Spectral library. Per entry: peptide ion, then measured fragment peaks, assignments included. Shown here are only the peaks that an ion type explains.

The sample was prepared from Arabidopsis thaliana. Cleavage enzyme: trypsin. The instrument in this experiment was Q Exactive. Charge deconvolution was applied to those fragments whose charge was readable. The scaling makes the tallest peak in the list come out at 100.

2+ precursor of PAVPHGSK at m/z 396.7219
525.274|100 "y5" / 169.096|71 "b2" /
624.342|29 "y6" / 141.101|28 "a2" /
695.377|26 "y7" / 129.101|26 "y1-H2O" /
147.112|24 "y1" / 379.170|19 "internal-PHGS" /
507.263|16 "y5-H2O" / 130.086|11 "y1-NH3" /
291.164|9 "y3" / 428.222|8 "y4" /
268.164|6 "b3"
Probability: 0.99

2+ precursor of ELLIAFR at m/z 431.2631
393.223|100 "y3" / 506.307|91 "y4" /
619.390|80 "y5" / 215.138|42 "a2" /
175.118|18 "y1" / 243.133|18 "b2" /
199.180|14 "internal-LL-CO" / 322.186|12 "y2" /
305.160|9 "y2-NH3" / 376.196|7 "y3-NH3" /
338.206|6 "b3-H2O" / 225.122|6 "b2-H2O" /
120.080|4 "imm. F" / 219.112|4 "internal-AF" /
191.117|3 "internal-AF-CO" / 227.175|3 "internal-LL" /
158.092|3 "y1-NH3" / 489.281|2 "y4-NH3" /
253.657|2 "y4(2+)" / 356.216|2 "b3" /
732.474|2 "y6"
Probability: 0.95